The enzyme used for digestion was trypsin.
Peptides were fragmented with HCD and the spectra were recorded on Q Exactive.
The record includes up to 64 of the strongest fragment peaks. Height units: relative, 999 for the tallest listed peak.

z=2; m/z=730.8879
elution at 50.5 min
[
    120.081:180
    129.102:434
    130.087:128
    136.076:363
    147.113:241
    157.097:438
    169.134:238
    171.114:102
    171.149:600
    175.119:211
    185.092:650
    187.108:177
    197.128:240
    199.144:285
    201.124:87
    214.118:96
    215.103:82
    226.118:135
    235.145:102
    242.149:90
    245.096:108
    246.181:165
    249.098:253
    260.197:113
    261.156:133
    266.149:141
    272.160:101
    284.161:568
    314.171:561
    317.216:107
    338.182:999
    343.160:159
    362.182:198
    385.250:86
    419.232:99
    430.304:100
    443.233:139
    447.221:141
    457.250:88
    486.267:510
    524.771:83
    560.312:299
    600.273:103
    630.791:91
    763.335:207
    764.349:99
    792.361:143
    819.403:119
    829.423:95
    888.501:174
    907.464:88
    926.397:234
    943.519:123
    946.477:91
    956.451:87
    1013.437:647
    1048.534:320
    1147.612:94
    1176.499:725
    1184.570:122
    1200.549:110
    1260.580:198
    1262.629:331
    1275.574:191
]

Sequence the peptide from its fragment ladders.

Neutral precursor mass: 1459.761 Da, from m/z 730.8879 at charge 2+.

In the y series, reading runs from the C-terminus and begins at water plus a proton (19.018):
y1 147.113: +128.095 = K
y2 246.181: +99.068 = V
y3 317.216: +71.035 = A
y4 430.304: +113.088 = L/I
y? 888.501: +458.197 = unidentified residues
y? 1048.534: +160.033 = C(+57.02)
y? 1147.612: +99.078 = V
y? 1262.629: +115.017 = D
Beyond the last y ion, up to the whole peptide (MH+): 198.14 = a gap consistent with V + V

b ladder as read from the N-terminus, with a proton (1.007) as the base:
b2 199.144: +198.137 = a gap consistent with V + V
b3 314.171: +115.027 = D

From these steps alone: {198.137}DVC[+57.0215]{458.197}LAVK. Each L may be isoleucine.

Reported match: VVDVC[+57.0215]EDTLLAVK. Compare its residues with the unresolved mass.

VV accounts for the 198.137 gap (calc. 198.137).
EDTL accounts for the 458.197 gap (calc. 458.201).
Whole peptide: calculated 1459.759 Da, measured 1459.761.

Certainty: very strong
Annotation: a2 (171.149); b3 (314.171); y1-H2O (129.102); y11 (1262.629); y9 (1048.534); b2 (199.144); y1 (147.113); y8 (888.501); y2 (246.181); y1-NH3 (130.087); y3 (317.216); y4 (430.304); y10 (1147.612); y9²⁺ (524.771)
Probable co-eluting peptide: SPVYSYYFDYR [z=2] - y1 (175.119); b2 (185.092); b3 (284.161); y2 (338.182); b4 (447.221); y5 (763.335); y7 (1013.437); y8 (1176.499); y9 (1275.574)